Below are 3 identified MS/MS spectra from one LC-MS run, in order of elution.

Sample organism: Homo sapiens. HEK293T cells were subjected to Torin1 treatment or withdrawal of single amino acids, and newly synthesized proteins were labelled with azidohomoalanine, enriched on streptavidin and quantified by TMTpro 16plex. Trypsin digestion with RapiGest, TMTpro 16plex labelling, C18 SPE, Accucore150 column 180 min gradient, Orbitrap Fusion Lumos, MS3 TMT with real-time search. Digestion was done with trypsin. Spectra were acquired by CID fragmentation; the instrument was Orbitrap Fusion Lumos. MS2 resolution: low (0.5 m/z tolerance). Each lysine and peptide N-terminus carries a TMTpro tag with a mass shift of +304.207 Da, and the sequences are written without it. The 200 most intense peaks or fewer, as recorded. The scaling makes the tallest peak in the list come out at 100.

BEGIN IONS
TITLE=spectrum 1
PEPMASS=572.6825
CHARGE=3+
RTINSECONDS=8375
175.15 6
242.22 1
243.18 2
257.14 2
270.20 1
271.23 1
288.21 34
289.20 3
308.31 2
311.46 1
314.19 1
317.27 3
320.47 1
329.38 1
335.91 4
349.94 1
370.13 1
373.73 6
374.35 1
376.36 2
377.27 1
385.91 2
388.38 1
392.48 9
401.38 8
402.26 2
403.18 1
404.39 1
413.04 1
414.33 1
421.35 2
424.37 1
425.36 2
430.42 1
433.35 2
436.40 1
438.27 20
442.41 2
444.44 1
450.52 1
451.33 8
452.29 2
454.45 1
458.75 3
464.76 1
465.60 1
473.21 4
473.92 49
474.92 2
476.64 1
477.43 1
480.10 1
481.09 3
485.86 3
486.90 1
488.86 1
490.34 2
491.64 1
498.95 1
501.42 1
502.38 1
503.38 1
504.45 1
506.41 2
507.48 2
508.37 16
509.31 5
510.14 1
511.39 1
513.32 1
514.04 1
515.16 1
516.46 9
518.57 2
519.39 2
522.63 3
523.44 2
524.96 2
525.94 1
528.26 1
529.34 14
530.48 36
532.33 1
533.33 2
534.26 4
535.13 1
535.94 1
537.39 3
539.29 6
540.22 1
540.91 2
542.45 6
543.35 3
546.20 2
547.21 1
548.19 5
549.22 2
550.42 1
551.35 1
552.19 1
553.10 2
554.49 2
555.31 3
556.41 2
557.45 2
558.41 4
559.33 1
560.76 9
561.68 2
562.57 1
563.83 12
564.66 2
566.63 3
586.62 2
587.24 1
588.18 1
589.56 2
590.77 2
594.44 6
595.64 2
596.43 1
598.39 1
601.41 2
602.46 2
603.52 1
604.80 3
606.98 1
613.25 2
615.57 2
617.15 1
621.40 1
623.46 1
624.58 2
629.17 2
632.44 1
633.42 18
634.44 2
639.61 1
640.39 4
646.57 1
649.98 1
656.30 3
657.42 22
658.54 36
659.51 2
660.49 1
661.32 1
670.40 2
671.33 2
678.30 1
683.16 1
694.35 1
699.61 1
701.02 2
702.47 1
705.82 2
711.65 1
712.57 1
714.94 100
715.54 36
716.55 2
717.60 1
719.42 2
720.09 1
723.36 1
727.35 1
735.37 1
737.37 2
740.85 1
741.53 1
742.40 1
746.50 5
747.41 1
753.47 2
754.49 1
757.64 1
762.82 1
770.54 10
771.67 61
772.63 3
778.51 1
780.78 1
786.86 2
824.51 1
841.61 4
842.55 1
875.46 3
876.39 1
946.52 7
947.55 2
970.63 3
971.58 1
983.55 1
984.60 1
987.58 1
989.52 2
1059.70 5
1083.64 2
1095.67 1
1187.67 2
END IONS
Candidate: QTVLEALQQLIR - 0.99
Cleavages seen: 10 of 11
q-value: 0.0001
Observed mass: 1715.026 Da
Interpreted peaks: y(1) at 175.15; y(2) at 288.21; y(3) at 401.38; y(3) M+1 at 402.26; y(7)++ at 421.35; b(5)++ at 438.27; b(6)++ at 473.92; y(8)++ at 485.86; b(2)-H2O at 516.46; y(4) at 529.34; b(7)++ at 530.48; b(2) at 534.26; b(2) M+1 at 535.13; y(9)++ at 542.45; b(8)++ at 594.44; b(3) at 633.42; b(3) M+1 at 634.44; y(5)-NH3 at 640.39; y(5) at 657.42; b(9)++ at 658.54; b(10)++ at 714.94; b(4) at 746.50; b(4) M+1 at 747.41; y(6)-NH3 at 753.47; y(6)-NH3 M+1 at 754.49; y(6) at 770.54; b(11)++ at 771.67; y(7) at 841.61; y(7) M+1 at 842.55; b(5) at 875.46; b(5) M+1 at 876.39; b(6) at 946.52; b(6) M+1 at 947.55; y(8) at 970.63; y(8) M+1 at 971.58; b(7) at 1059.70

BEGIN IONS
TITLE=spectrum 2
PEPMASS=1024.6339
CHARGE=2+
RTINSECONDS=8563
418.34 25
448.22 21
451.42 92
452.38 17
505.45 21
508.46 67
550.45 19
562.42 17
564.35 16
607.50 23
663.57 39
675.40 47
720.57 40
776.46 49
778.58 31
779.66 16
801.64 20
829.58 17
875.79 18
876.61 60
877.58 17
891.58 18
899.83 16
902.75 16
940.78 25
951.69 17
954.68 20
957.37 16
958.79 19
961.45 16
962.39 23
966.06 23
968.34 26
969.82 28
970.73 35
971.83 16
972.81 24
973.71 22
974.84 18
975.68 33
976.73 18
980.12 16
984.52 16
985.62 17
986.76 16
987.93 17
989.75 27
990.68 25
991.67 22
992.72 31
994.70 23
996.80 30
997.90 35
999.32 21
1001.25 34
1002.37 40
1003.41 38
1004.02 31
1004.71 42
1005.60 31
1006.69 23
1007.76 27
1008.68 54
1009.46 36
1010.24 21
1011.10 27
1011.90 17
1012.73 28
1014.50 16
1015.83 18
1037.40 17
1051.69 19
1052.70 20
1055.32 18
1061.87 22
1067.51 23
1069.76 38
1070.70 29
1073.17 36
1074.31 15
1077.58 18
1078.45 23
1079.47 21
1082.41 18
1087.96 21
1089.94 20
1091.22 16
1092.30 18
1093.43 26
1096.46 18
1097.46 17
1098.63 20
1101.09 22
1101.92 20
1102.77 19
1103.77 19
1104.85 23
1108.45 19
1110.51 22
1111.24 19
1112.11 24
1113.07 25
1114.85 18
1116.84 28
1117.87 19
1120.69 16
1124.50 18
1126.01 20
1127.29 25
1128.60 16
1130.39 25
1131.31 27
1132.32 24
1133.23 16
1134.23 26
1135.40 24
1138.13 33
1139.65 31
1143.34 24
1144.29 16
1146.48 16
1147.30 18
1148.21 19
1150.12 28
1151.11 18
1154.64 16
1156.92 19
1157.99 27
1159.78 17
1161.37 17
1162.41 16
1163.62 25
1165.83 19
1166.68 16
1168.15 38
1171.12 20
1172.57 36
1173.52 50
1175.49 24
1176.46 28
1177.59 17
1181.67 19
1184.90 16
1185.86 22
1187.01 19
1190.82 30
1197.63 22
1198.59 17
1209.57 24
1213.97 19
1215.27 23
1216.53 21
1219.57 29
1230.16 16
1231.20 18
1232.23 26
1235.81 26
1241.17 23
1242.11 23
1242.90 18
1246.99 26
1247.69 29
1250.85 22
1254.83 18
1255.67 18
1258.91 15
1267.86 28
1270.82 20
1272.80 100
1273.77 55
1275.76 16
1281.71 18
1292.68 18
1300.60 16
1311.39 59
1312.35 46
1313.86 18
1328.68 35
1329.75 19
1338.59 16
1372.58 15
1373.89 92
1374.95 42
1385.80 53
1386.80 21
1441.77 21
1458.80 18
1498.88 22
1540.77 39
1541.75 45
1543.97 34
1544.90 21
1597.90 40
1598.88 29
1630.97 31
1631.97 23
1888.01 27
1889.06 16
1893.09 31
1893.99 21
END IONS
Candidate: ISPGGISQILDLVK - 0.90
Cleavages seen: 9 of 13
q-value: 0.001
Observed mass: 2047.253 Da
Interpreted peaks: b(1) at 418.34; y(1) at 451.42; y(1) M+1 at 452.38; b(2) at 505.45; y(2) at 550.45; y(3) at 663.57; y(4) at 778.58; y(4) M+1 at 779.66; a(6) at 801.64; b(6) at 829.58; y(5) at 891.58; y(6) at 1004.71; y(6) M+1 at 1005.60; parent-H2O++ at 1015.83; b(10) at 1270.82; b(11) at 1385.80; b(11) M+1 at 1386.80; b(12) at 1498.88; y(12) at 1543.97; y(12) M+1 at 1544.90; b(13) at 1597.90; b(13) M+1 at 1598.88; y(13) at 1630.97; y(13) M+1 at 1631.97

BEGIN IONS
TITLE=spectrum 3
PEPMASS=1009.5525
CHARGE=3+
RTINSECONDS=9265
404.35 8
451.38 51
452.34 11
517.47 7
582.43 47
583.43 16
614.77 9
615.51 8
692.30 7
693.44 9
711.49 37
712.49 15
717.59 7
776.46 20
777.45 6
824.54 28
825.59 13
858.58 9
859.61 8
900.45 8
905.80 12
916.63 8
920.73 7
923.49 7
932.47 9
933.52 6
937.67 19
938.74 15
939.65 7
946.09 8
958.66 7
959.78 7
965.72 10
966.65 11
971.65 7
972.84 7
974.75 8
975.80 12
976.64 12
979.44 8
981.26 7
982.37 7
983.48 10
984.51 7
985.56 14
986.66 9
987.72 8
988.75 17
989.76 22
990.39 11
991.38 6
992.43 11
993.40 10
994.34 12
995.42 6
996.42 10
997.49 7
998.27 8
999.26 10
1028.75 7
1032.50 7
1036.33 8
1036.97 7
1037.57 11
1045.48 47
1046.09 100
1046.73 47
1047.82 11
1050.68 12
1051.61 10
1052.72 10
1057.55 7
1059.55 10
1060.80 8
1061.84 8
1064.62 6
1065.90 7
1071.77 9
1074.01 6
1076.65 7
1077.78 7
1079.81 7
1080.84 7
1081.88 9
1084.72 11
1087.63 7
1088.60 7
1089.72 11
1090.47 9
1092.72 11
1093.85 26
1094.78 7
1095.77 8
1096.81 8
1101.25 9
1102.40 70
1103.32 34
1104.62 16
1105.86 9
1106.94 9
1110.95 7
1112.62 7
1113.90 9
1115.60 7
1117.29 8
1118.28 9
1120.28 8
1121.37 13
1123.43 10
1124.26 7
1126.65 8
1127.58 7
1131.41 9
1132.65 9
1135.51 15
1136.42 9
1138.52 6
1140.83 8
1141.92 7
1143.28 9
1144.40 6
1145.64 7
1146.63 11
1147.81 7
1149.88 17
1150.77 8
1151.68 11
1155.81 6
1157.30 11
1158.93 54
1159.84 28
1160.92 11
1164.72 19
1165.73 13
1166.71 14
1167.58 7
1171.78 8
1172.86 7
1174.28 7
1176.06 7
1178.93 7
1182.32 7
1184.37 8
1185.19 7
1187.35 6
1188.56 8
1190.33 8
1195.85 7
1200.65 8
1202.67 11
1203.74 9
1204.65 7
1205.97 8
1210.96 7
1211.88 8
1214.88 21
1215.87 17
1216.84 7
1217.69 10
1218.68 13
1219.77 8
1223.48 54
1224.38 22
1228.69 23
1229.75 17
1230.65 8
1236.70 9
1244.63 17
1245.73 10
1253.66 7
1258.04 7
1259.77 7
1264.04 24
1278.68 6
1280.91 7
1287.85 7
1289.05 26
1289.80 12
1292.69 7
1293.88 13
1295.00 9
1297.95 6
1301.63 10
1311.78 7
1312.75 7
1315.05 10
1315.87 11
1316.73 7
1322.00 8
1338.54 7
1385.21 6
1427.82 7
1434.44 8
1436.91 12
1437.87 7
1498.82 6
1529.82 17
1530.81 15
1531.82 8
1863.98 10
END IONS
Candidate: VLSGDPQNLSDVDAFNLLLEMK - 0.99
Cleavages seen: 15 of 21
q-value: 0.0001
Observed mass: 3025.636 Da
Interpreted peaks: b(1) at 404.35; y(1) at 451.38; y(1) M+1 at 452.34; b(2) at 517.47; y(2) at 582.43; y(2) M+1 at 583.43; y(3)-H2O at 693.44; y(3) at 711.49; y(3) M+1 at 712.49; b(5) at 776.46; b(5) M+1 at 777.45; y(4) at 824.54; y(4) M+1 at 825.59; b(14)++ at 858.58; y(5) at 937.67; b(17)++ at 1045.48; y(6) at 1050.68; y(6) M+1 at 1051.61; b(18)++ at 1102.40; b(8) at 1115.60; b(19)++ at 1158.93; y(7) at 1164.72; y(7) M+1 at 1165.73; b(20)++ at 1223.48; b(9) at 1228.69; b(9) M+1 at 1229.75; y(8) at 1311.78; b(10) at 1315.87; b(10) M+1 at 1316.73; b(12) at 1529.82; b(12) M+1 at 1530.81